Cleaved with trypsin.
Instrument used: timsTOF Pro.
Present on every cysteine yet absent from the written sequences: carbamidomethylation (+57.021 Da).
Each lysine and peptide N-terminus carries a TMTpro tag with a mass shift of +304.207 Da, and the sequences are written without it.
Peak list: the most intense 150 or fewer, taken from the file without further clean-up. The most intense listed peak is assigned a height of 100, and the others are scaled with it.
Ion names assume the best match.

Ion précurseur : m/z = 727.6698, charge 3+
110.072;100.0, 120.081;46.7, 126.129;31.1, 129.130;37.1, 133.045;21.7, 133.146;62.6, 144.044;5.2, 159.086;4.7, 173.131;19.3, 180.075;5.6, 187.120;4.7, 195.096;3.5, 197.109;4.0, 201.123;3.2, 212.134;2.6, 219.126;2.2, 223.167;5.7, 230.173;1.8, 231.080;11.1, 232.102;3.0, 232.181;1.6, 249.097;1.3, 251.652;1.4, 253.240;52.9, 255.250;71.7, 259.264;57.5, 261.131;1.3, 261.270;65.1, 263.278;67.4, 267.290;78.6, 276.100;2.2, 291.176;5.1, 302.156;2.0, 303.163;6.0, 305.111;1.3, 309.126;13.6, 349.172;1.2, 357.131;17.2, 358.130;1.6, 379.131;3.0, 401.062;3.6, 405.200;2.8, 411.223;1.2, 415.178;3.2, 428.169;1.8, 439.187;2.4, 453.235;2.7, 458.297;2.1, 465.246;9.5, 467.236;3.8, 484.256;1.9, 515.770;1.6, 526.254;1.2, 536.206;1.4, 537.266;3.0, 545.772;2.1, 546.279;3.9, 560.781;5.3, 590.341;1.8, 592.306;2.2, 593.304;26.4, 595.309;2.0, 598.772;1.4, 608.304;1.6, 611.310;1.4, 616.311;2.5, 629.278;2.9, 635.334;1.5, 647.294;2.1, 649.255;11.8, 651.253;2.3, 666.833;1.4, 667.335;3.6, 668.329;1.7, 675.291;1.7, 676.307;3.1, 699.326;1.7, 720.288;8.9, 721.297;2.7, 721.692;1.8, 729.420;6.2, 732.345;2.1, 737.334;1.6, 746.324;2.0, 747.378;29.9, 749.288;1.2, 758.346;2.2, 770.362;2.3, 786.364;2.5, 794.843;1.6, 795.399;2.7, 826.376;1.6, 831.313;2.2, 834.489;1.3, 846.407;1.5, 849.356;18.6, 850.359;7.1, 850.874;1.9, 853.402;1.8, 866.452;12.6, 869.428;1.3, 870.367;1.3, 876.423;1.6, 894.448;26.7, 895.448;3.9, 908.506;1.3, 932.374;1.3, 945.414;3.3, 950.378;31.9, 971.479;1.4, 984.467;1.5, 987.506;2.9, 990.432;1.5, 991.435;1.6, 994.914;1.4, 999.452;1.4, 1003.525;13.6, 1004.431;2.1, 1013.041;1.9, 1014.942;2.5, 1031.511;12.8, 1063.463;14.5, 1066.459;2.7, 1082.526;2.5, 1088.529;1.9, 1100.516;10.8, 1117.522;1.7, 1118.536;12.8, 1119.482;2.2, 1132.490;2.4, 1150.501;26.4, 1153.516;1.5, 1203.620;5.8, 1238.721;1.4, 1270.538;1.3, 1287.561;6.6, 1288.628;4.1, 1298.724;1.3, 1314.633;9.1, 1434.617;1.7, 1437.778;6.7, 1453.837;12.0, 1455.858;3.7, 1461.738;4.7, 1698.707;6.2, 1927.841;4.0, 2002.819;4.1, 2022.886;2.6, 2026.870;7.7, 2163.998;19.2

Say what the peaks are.
immonium H at 110.072 | reporter at 133.146 | immonium F at 120.081 | reporter at 129.130 | y8 at 950.378 | reporter at 126.129 | b4 at 747.378 | b5 at 894.448 | y10 at 1150.501 | b2 at 593.304 | y9 at 1063.463 | b6 at 1031.511 | b7 at 1118.536 | a5 at 866.452 | y5 at 649.255 | b7-H2O at 1100.516 | b1 at 465.246 | b9-H2O at 1314.633 | y6 at 720.288 | y11 at 1287.561 | b10 at 1461.738 | b5 isotope at 895.448 | y3-NH3 at 415.178 | y6 isotope at 721.297 | b12 2+ at 795.399 | b8 2+ at 616.311 | y10-H2O at 1132.490 | y7-H2O at 831.313 | y2 at 276.100 | y13 2+ at 746.324 | y12 at 1434.617 | y14 2+ at 794.843 | y13-H2O 2+ at 737.334 | b5-H2O at 876.423 | b9 2+ at 666.833 | y8-H2O at 932.374 | y11-NH3 at 1270.538

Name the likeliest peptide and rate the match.
CQPGFHSLTEAGCRPC
Conf.: 0.99

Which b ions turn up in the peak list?
b1, b2, b4, b5, b6, b7, b8, b9, b10 and b12.

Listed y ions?
y2, y5, y6, y8, y9, y10, y11, y12, y13 and y14.

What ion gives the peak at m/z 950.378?
The annotation at m/z 950.378 is y8, which stands for the last 8 residues (TEAGCRPC), charge 1+.